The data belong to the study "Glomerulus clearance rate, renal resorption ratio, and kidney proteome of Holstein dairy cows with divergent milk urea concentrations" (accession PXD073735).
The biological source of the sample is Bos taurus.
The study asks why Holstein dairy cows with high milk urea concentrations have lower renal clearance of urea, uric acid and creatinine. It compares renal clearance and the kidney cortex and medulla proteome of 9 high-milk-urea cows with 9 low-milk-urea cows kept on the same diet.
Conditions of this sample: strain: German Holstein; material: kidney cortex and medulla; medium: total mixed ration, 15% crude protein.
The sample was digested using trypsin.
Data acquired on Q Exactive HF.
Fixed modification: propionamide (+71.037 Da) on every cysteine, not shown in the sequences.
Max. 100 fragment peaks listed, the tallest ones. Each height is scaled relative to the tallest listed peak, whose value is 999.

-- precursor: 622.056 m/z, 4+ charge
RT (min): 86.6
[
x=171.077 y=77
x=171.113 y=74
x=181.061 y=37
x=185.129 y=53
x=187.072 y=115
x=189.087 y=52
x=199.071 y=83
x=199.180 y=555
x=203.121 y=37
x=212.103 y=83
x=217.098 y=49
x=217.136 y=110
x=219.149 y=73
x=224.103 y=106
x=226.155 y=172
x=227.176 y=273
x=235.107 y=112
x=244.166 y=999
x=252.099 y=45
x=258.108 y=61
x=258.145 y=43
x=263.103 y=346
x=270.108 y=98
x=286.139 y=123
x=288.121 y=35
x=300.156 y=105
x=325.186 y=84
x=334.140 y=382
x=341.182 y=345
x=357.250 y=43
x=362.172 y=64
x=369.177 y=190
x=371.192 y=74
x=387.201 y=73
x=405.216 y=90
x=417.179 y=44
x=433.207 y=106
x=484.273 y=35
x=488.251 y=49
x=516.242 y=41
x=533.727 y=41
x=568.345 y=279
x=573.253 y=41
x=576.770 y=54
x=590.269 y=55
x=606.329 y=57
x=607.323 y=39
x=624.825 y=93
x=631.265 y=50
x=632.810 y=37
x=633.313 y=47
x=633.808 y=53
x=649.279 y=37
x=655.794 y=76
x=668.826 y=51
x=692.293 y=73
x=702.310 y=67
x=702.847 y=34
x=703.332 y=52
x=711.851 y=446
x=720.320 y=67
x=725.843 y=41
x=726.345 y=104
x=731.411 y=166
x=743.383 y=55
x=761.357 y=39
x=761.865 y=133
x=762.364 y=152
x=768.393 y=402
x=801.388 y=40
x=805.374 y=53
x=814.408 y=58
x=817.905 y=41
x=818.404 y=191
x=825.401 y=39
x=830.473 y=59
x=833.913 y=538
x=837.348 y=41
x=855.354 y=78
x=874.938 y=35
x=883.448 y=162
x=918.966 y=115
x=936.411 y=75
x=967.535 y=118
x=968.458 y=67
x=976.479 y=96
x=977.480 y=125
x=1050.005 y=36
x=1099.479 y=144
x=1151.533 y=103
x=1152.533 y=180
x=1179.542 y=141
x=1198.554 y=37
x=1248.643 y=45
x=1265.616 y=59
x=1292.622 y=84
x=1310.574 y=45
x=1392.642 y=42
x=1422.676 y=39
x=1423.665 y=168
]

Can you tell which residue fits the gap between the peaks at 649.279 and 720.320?
Observed difference: 71.041. Matching residue: alanine (A). Residue mass: 71.037.

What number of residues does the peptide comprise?
Peptide length = 22 residues.

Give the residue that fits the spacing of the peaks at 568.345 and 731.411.
Delta = 163.066; match: tyrosine (Y) (residue mass 163.063).

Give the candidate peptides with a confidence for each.
ESAVFDAVMICSGHHVYPNIPK
Reliability: almost certain
Could also be: none close

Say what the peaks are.
244.166 [y2] | 357.250 [y3] | 568.345 [y5] | 731.411 [y6] | 830.473 [y7] | 967.535 [y8] | 484.273 [y8²⁺] | 1248.643 [y11] | 624.825 [y11²⁺] | 711.851 [y12²⁺] | 768.393 [y13²⁺] | 833.913 [y14²⁺] | 883.448 [y15²⁺] | 918.966 [y16²⁺] | 976.479 [y17²⁺] | 1050.005 [y18²⁺] | 288.121 [b3] | 649.279 [b6] | 720.320 [b7] | 226.155 [y2-H2O] | 702.847 [y12-H2O²⁺] | 703.332 [y12-NH3²⁺] | 825.401 [y14-NH3²⁺] | 874.938 [y15-NH3²⁺] | 199.071 [b2-H2O] | 270.108 [b3-H2O] | 369.177 [b4-H2O] | 516.242 [b5-H2O] | 702.310 [b7-H2O] | 189.087 [a2] | 171.113 [AV internal] | 187.072 [DA internal] | 212.103 [PN internal] | 235.107 [FD-CO internal] | 258.145 [SAV internal] | 263.103 [FD internal] | 286.139 [DAV internal] | 325.186 [PNI internal] | 334.140 [FDA internal] | 362.172 [VFD internal] | 405.216 [SAVF internal] | 417.179 [DAVM internal] | 433.207 [AVFD internal] | 488.251 [YPNI internal]
Probably co-isolated: LILADALCYAHTFNPK (3+, m/z 620.99): 227.176 [b2] | 606.329 [y5] | 743.383 [y6] | 977.480 [y8] | 1151.533 [y9]